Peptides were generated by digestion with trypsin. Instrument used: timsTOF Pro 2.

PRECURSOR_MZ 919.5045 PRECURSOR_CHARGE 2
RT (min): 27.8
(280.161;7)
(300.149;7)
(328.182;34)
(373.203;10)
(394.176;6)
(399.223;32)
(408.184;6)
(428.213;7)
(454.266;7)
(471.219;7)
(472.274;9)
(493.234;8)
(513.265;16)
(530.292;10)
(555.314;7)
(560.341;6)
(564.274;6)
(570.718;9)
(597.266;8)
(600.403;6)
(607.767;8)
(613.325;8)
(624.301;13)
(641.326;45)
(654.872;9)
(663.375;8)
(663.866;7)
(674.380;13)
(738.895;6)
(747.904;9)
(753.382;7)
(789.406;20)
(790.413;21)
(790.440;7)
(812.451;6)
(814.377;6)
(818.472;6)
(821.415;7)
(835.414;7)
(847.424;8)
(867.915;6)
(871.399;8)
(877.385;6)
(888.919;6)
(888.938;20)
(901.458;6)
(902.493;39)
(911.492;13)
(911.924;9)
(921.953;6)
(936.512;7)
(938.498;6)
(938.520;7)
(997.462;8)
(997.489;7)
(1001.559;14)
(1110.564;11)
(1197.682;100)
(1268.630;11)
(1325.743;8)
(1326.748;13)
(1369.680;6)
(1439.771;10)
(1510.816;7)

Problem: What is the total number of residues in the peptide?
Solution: It contains 18 residues.

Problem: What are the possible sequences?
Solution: DVIANQPVVIDNGSGVIK
Match confidence: 0.99
Also possible: none

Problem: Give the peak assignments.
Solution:
* 1197.682 = y12
* 641.326 = b6
* 902.493 = y9
* 328.182 = b3
* 399.223 = b4
* 789.406 = y8
* 513.265 = b5
* 1001.559 = y10
* 624.301 = b6-NH3
* 674.380 = y7
* 1439.771 = y14
* 613.325 = a6
* 663.375 = y13 2+
* 1325.743 = y13
* 1510.816 = y15
* 936.512 = b9
* 560.341 = y6
* 812.451 = y16 2+

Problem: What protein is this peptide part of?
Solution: Alpha-centractin (Actr1a, P61164), residues 5 to 22.